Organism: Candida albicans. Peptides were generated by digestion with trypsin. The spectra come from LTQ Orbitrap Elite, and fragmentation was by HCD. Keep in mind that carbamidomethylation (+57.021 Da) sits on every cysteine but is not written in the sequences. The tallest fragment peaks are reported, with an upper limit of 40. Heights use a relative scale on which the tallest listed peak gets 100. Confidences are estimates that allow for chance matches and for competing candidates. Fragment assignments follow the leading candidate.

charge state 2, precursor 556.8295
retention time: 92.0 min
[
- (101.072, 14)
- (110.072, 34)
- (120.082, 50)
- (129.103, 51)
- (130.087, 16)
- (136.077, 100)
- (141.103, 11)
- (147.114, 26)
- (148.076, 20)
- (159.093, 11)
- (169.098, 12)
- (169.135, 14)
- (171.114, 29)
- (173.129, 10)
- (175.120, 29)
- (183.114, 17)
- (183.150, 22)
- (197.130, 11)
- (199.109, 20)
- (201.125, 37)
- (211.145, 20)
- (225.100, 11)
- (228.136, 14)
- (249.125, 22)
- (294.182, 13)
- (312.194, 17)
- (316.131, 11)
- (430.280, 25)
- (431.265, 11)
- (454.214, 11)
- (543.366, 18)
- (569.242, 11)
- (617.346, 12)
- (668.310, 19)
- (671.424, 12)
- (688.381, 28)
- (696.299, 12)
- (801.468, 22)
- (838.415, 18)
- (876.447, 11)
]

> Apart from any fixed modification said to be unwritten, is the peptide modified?
No modifications to list.

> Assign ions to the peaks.
* 147.114 = y1 +K
* 431.265 = y5
* 617.346 = y6 +W
* 688.381 = y7 +A
* 801.468 = y8 +I
* 199.109 = b2 +TP
* 312.194 = b3 +L
* 129.103 = y1-H2O
* 130.087 = y1-NH3
* 294.182 = b3-H2O
* 171.114 = a2
* 228.136 = int(AGV)
* 159.093 = imm. W

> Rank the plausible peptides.
TPLIAWGAGVK (confidence 99%)

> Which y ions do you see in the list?
y1, y5, y6, y7 and y8.

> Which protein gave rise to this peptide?
GPI ethanolamine phosphate transferase 1 (MCD4, Q5A3M6), residues 290 to 300.